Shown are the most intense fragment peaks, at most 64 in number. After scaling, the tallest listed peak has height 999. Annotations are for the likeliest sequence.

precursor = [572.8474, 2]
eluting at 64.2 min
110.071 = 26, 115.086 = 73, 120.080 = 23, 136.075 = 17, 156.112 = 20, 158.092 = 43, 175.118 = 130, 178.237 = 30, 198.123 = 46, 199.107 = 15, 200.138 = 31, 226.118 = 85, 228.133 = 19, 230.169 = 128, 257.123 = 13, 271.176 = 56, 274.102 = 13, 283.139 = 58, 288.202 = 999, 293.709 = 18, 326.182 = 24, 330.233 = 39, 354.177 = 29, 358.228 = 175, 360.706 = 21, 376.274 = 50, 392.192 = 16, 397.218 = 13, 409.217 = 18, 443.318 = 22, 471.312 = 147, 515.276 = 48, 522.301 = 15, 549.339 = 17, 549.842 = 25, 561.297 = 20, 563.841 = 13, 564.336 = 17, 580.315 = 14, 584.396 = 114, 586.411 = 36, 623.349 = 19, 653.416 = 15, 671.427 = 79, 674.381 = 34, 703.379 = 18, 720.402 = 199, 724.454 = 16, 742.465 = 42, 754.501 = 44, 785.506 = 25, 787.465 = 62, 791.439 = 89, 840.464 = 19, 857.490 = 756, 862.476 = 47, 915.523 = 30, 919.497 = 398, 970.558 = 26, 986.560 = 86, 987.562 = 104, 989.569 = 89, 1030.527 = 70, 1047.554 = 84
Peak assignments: y1 at 175.118 | y2 at 288.202 | y5 at 561.297 | y6 at 674.381 | y7 at 787.465 | b1 at 358.228 | b2 at 471.312 | b3 at 584.396 | b4 at 671.427 | b5 at 742.465 | b6 at 857.490 | y1-17 at 158.092 | y2-17 at 271.176 | b4-18 at 653.416 | b5-18 at 724.454 | b6-17 at 840.464 | a1 at 330.233 | a2 at 443.318 | precursor-18(2+) at 563.841 | precursor-17(2+) at 564.336 | SAD internal at 274.102 | intact tag at 230.169
Top candidate: [TMT6plex]-QILSADLR
Reliability: confident, 99%
Modifications: a TMT 6/10/11-plex tag on the N-terminus
Chemical formula: C47[13C]4H90N13[15N]O15
Share of listed intensity explained: 58%
Backbone bonds with an ion: 7 of 7
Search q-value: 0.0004
From protein: Aminopeptidase (NPEPPS, A0ABI7XWW4)
Position in protein: 737-744
Taxon: Felis catus
Observed mass: 1143.680 Da

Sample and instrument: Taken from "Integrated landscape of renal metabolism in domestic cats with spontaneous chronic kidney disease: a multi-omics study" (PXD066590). Sample: Felis catus. The sample: material: kidney cortex. Proteolysis was carried out with trypsin. Tandem mass spectra were obtained on Orbitrap Fusion Lumos.